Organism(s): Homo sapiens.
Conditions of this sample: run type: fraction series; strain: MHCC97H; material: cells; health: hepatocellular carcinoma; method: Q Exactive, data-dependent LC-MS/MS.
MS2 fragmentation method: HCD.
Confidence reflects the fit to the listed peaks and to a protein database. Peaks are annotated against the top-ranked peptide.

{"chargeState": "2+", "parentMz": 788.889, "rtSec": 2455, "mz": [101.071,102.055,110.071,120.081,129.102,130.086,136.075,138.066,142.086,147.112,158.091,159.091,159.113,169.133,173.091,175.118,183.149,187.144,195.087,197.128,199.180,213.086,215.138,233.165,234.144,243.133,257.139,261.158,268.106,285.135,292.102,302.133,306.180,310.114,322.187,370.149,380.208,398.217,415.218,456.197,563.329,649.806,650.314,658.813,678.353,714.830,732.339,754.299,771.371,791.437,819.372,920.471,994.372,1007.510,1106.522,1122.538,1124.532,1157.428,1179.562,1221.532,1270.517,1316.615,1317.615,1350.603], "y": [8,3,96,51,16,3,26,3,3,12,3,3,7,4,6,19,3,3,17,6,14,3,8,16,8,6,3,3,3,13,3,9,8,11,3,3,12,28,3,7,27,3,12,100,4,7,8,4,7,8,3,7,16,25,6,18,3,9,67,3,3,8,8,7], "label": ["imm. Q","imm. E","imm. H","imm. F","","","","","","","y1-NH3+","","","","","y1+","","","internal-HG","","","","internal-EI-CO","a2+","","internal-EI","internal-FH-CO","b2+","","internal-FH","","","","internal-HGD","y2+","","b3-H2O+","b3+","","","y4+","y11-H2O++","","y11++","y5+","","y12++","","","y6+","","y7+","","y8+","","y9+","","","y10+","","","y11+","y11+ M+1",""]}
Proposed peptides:
1. LFHGDSEIDQLFR, secure, 99%
Modifications: none; Monoisotopic mass: 1575.7682 Da; Protein: Cyclin-dependent kinase 1 (CDK1, P06493); Location: 203-215; Taxon: Homo sapiens; Precursor neutral mass: 1575.763 Da; Order not shown by the fragments: Q10-L11